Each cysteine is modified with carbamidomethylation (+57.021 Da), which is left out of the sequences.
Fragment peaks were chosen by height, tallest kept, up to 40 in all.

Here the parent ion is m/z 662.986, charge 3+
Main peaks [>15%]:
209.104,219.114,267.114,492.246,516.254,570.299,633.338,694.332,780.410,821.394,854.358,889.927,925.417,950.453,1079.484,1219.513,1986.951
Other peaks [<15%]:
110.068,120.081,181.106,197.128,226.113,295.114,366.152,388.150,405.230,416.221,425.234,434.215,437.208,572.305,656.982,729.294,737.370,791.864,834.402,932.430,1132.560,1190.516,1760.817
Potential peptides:
* HAPVVEFQEEGSDKKGTE (confidence 90%)
Mods: none; Chemical formula: C85H131N23O32; Theoretical neutral mass: 1985.9330 Da; Share of listed intensity explained: 55%; Bond coverage: 7 of 17
Fragment annotation: 821.39 y8 | 950.45 y9 | 1079.48 y10 | 791.86 y14^2 | 889.93 y16^2 | 209.10 b2 | 405.23 b4 | 633.34 b6 | 780.41 b7 | 416.22 y4-H2O | 932.43 y9-H2O | 1190.52 y11-NH3 | 1760.82 y16-H2O | 181.11 a2 | 656.98 p-H2O^3 | 1986.95 p | 197.13 PV internal | 120.08 immonium F

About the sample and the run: The sample was sourced from Sus scrofa domesticus. The sample: material: spermatozoa. Protease for the digest: trypsin. Data were collected on TripleTOF 5600.